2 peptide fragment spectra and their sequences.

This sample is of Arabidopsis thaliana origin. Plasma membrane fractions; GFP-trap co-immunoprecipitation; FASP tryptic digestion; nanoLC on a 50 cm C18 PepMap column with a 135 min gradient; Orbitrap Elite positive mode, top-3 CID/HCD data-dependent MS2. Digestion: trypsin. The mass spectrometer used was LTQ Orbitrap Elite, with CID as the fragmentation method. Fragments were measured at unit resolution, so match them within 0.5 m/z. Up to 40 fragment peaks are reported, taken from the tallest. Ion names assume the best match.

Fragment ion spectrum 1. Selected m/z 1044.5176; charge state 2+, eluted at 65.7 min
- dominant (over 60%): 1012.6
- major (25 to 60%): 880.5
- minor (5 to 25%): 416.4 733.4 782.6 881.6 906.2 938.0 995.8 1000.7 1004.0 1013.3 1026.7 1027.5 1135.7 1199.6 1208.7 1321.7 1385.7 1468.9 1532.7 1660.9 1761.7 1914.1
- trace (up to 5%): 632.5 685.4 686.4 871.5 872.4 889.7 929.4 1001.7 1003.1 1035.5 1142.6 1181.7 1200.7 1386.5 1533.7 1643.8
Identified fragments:
m/z 416.4: y3 +KLR
m/z 632.5: y5 +TD
m/z 733.4: y6 +T
m/z 880.5: y7 +F
m/z 995.8: y8 +D
m/z 1142.6: y9 +M[+15.9949]
m/z 1199.6: y10 +G
m/z 1385.7: y11 +W
m/z 1532.7: y12 +F
m/z 1660.9: y13 +Q
m/z 1761.7: y14 +T
m/z 938.0: y15^2+ +L
m/z 889.7: b7
m/z 1208.7: b10 +GM[+15.9949]D
m/z 1914.1: b16
m/z 1181.7: y10-18
m/z 1643.8: y13-17
m/z 685.4: b6-18
m/z 686.4: b6-17
m/z 871.5: b7-18
m/z 872.4: b7-17
m/z 929.4: b8-17
m/z 1035.5: prec-18^2+
m/z 1200.7: y10 isotope
m/z 1386.5: y11 isotope
m/z 1533.7: y12 isotope
Best candidate: NVLTQFWGM[+15.9949]DFTTDKLR - near certain, 99%
Modified residues: oxidation on M9
Measured neutral mass: 2087.021 Da

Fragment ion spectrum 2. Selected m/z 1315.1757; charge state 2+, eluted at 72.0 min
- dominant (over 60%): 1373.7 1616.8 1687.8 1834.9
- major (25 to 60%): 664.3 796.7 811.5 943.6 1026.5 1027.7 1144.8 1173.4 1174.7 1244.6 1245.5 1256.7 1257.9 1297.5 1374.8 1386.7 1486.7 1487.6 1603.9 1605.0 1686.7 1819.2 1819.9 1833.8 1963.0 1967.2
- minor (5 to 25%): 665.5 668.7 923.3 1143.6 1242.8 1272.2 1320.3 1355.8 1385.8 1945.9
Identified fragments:
m/z 664.3: y6
m/z 811.5: y7 +F
m/z 1026.5: y9 +SQ
m/z 1173.4: y10 +F
m/z 1244.6: y11 +A
m/z 1373.7: y12 +E
m/z 1486.7: y13 +L
m/z 1686.7: y15 +AE
m/z 1833.8: y16 +F
m/z 668.7: b6
m/z 796.7: b7 +Q
m/z 943.6: b8 +F
m/z 1143.6: b10 +AE
m/z 1256.7: b11 +L
m/z 1385.8: b12 +E
m/z 1603.9: b14 +AF
m/z 1257.9: b11 isotope
m/z 1374.8: y12 isotope
m/z 1487.6: y13 isotope
Best candidate: LKLELAQFAELEAFSQFSSDLDK - very likely, 90%
Modified residues: none
Measured neutral mass: 2628.337 Da